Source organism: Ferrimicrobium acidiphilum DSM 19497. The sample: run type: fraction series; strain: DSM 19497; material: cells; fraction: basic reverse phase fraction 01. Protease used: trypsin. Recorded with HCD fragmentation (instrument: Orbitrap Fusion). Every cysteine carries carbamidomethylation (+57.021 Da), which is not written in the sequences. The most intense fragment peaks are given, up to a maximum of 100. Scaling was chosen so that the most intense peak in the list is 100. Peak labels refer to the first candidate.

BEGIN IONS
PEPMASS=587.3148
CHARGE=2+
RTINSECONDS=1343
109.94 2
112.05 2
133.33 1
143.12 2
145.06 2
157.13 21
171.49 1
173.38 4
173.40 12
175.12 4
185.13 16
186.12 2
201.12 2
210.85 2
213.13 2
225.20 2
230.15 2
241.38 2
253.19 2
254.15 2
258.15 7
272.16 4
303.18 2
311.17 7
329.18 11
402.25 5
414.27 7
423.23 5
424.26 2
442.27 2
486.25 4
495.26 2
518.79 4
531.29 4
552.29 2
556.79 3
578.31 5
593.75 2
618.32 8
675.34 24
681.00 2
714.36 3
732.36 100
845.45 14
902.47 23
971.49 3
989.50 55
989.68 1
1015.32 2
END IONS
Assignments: y7 732.36, y10 989.50, y6 675.34, y9 902.47, a2 157.13, b2 185.13, y8 845.45, b4 329.18, y5 618.32, b4-18 311.17, a5 414.27, int LSG 258.15, y8(2+) 423.23, y3 402.25, parent-18(2+) 578.31, y1 175.12, b3 272.16, y10-18(2+) 486.25, y4 531.29, y7-18 714.36, y10-18 971.49, y2 303.18, b5 442.27, b3-18 254.15, b5-18 424.26, int SG 145.06, int LS 201.12
Plausible peptides:
* ALSGLGGSEVQR (99%)
Formula: C48H84N16O18 | Precursor error: +0.1 ppm | Matched intensity: 86% | Protein: ATP synthase subunit delta (atpD2, A0A0D8FWA4) | Protein positions: 156-167 | Order taken from the database: A1-L2